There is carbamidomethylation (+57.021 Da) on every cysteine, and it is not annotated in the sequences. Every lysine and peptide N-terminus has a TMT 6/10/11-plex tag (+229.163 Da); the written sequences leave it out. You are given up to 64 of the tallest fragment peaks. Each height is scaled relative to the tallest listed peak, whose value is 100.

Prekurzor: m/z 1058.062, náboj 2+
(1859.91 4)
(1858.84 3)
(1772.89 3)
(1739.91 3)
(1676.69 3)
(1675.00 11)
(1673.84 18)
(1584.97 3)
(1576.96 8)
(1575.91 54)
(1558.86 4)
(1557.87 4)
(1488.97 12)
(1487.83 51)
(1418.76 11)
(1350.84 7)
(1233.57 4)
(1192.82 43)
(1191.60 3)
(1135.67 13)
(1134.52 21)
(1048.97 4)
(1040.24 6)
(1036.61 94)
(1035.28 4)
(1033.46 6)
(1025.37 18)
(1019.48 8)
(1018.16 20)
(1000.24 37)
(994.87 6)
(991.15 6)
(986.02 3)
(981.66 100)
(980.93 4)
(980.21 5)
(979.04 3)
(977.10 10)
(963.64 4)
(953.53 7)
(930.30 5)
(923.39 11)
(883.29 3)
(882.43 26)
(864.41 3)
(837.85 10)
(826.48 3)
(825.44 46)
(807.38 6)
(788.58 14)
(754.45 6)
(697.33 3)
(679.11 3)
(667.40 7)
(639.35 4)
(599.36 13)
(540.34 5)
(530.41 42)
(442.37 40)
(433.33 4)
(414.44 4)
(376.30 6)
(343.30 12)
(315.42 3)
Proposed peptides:
- IVPQSQVPNPES(ph)PGK (very high, 99%)
Modifications: phosphorylation on S12
Elemental formula: C85[13C]8H154N21[15N]2O30P
Intensity explained: 77%
Bond coverage: 11 of 14
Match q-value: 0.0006
Species: Homo sapiens
Observed mass: 2114.109 Da
Stretches of unproven order: P3-Q4, P8-N9, P10-E11
Peak labels:
(1859.91 4) = ?
(1858.84 3) = ?
(1772.89 3) = y14
(1739.91 3) = b14
(1676.69 3) = ?
(1675.00 11) = ?
(1673.84 18) = y13
(1584.97 3) = b13-H3PO4
(1576.96 8) = ?
(1575.91 54) = y13-H3PO4
(1558.86 4) = ?
(1557.87 4) = a12
(1488.97 12) = b12-H3PO4 isotope
(1487.83 51) = b12-H3PO4
(1418.76 11) = b11
(1350.84 7) = y11-H3PO4
(1233.57 4) = y9
(1192.82 43) = b9
(1191.60 3) = ?
(1135.67 13) = ?
(1134.52 21) = y8
(1048.97 4) = ?
(1040.24 6) = ?
(1036.61 94) = y8-H3PO4
(1035.28 4) = ?
(1033.46 6) = ?
(1025.37 18) = ?
(1019.48 8) = y7-H2O
(1018.16 20) = ?
(1000.24 37) = ?
(994.87 6) = ?
(991.15 6) = ?
(986.02 3) = ?
(981.66 100) = b7
(980.93 4) = ?
(980.21 5) = ?
(979.04 3) = ?
(977.10 10) = ?
(963.64 4) = b7-H2O
(953.53 7) = ?
(930.30 5) = ?
(923.39 11) = y6
(883.29 3) = b6 isotope
(882.43 26) = b6
(864.41 3) = b6-H2O
(837.85 10) = y13^2 or y14-H3PO4^2
(826.48 3) = ?
(825.44 46) = y6-H3PO4
(807.38 6) = ?
(788.58 14) = y13-H3PO4^2
(754.45 6) = b5
(697.33 3) = y4
(679.11 3) = ?
(667.40 7) = b4
(639.35 4) = a4
(599.36 13) = y4-H3PO4
(540.34 5) = ?
(530.41 42) = y3
(442.37 40) = b2
(433.33 4) = y2
(414.44 4) = a2
(376.30 6) = y1
(343.30 12) = b1
(315.42 3) = a1

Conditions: The analysed material came from Homo sapiens. Experimental condition: strain: HEK293T; material: cells; extract: phosphopeptide enrichment (Fe-NTA); fraction: 6. The protease used was trypsin. Acquired on Orbitrap Fusion Lumos with CID. The fragment scans are low resolution (about ±0.5 m/z).